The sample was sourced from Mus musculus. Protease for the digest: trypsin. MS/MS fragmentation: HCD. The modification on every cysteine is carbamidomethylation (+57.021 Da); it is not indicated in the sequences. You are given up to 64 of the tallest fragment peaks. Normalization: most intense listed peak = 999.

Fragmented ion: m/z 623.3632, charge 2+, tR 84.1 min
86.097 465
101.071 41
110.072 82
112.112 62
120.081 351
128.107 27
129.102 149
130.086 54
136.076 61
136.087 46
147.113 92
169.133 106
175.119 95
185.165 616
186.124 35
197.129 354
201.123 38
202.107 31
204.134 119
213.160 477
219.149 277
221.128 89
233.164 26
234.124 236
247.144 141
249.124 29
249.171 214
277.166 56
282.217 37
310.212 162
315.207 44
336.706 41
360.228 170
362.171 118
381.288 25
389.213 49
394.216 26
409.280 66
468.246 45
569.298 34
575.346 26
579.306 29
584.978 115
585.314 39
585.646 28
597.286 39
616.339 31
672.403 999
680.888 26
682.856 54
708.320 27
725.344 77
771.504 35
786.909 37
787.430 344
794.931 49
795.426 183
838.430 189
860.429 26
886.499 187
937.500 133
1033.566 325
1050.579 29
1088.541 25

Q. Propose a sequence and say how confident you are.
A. {"IVFVDPSLTVR": 0.99}

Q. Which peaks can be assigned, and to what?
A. 86.10 = Imm-L/I | 120.08 = Imm-F | 175.12 = y1 | 185.17 = a2 | 201.12 = internal SL | 213.16 = b2 | 219.15 = internal VF-CO | 247.14 = internal VF | 336.71 = y6 2+ | 360.23 = b3 | 362.17 = internal FVD | 394.22 = y7 2+ | 575.35 = y5 | 672.40 = y6 | 787.43 = y7 | 886.50 = y8 | 1033.57 = y9

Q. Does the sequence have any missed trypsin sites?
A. It has none.

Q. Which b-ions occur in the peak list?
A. b2 and b3.

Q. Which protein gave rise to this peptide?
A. Anterior gradient protein 2 homolog (Agr2, O88312), residues 128 to 138.